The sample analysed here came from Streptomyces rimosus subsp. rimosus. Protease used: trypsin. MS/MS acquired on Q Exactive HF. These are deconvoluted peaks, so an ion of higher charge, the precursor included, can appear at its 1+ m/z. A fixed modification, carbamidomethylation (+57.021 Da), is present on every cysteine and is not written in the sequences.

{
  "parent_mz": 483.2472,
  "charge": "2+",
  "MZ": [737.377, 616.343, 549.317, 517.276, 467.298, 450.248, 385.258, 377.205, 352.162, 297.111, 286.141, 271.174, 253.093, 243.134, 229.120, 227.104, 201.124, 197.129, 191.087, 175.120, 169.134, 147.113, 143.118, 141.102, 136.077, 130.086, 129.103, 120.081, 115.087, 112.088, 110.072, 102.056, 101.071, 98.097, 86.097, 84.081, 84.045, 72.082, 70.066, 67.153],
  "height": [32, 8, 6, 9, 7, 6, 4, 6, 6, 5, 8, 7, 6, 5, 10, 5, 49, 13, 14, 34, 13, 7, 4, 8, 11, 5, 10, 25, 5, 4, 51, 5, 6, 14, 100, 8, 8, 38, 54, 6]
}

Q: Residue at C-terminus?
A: Residue: arginine (R).

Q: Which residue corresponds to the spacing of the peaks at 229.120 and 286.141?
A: The peaks are 57.021 apart, matching glycine (G) with residue mass 57.021.

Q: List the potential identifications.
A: DIGMVFQR (very strong, 98%)

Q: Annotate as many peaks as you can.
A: 72.082 -> imm. V; 84.045 -> imm. Q-17; 86.097 -> imm. L/I; 101.071 -> imm. Q; 112.088 -> imm. R-17; 120.081 -> imm. F; 175.120 -> y1; 201.124 -> a2; 229.120 -> b2; 286.141 -> b3; 450.248 -> y3; 549.317 -> y4; 737.377 -> y6

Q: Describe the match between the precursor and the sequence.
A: Taking 483.2473 as the calculated m/z, the error equals -0.2 ppm.

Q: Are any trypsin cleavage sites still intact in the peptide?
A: None.

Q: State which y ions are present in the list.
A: y1, y3, y4 and y6.

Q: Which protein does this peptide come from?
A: Glutamine transport ATP-binding protein GlnQ (glnQ5, A0ABY3YZP6), residues 95 to 102.